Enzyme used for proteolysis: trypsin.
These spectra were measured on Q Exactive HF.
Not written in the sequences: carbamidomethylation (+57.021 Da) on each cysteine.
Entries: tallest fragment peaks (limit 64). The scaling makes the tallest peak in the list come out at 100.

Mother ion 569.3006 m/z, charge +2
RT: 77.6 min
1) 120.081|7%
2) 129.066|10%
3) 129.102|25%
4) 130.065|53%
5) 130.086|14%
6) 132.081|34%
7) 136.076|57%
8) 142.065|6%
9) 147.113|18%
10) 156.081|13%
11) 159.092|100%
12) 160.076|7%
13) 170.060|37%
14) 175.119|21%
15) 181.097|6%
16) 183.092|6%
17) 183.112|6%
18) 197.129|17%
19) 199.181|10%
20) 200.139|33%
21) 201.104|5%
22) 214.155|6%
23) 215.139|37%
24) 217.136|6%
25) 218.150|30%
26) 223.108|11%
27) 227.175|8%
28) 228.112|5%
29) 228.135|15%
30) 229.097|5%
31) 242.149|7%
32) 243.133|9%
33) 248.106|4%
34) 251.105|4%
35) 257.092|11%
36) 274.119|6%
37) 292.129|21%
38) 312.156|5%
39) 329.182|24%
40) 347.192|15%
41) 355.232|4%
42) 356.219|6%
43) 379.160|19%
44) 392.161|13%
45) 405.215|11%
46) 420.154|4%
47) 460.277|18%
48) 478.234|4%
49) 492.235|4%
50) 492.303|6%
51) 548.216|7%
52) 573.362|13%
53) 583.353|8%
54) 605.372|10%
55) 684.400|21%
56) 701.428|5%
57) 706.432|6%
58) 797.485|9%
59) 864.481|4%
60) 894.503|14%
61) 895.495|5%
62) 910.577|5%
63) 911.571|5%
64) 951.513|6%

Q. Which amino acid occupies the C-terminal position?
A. Lysine, i.e. K.

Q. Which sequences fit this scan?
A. WSYQLIEAK, 99%

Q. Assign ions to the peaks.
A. 147.113 = y1 +K | 218.150 = y2 +A | 347.192 = y3 +E | 460.277 = y4 +I | 573.362 = y5 +L | 701.428 = y6 +Q | 864.481 = y7 +Y | 951.513 = y8 +S | 274.119 = b2 +WS | 129.102 = y1-18 | 130.086 = y1-17 | 200.139 = y2-18 | 329.182 = y3-18 | 684.400 = y6-17 | 548.216 = b4-17 | 355.232 = internal QLI | 356.219 = internal LIE | 379.160 = internal SYQ | 405.215 = internal YQL | 136.076 = immonium Y | 159.092 = immonium W

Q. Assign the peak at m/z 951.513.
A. At m/z 951.513 the ion is y8, which denotes the last 8 residues (SYQLIEAK), charge 1+.